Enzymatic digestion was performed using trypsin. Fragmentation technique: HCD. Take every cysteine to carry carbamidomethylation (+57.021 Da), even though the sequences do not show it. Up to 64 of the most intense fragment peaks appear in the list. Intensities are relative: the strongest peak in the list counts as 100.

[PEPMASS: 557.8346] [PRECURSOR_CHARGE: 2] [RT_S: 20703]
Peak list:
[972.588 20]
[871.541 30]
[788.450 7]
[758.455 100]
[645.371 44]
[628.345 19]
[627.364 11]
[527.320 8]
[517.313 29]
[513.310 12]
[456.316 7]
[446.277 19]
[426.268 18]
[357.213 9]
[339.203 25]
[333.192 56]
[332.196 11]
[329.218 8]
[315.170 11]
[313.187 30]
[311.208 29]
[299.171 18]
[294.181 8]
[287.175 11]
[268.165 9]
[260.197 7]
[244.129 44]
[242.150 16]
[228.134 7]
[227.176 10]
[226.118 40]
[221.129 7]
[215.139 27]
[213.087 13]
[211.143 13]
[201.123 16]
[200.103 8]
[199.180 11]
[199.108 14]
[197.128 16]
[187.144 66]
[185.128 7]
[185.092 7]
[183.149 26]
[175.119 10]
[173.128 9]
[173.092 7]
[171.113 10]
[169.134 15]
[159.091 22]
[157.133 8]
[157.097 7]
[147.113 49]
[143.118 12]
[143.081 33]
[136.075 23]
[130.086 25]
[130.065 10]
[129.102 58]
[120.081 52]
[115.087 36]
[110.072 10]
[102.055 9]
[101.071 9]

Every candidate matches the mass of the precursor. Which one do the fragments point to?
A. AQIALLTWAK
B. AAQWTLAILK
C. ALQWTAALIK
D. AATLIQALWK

The answer is D, AATLIQALWK.

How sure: very strong
Interpreted peaks: 101.07 is imm. Q, 115.09 is a2, 129.10 is y1-H2O, 130.09 is y1-NH3, 143.08 is b2, 147.11 is y1, 157.13 is int. AL-CO, 159.09 is imm. W, 173.09 is int. AT, 185.13 is int. AL, 187.14 is int. TL-CO, 197.13 is int. TL-H2O, 199.18 is int. LI-CO, 200.10 is int. QA, 215.14 is int. TL, 226.12 is b3-H2O, 227.18 is int. LI, 242.15 is int. IQ, 244.13 is b3, 313.19 is int. IQA, 329.22 is a4, 333.19 is y2, 339.20 is b4-H2O, 357.21 is b4, 426.27 is int. LIQA, 446.28 is y3, 513.31 is y9-H2O++, 517.31 is y4, 628.35 is y5-NH3, 645.37 is y5, 758.46 is y6, 871.54 is y7, 972.59 is y8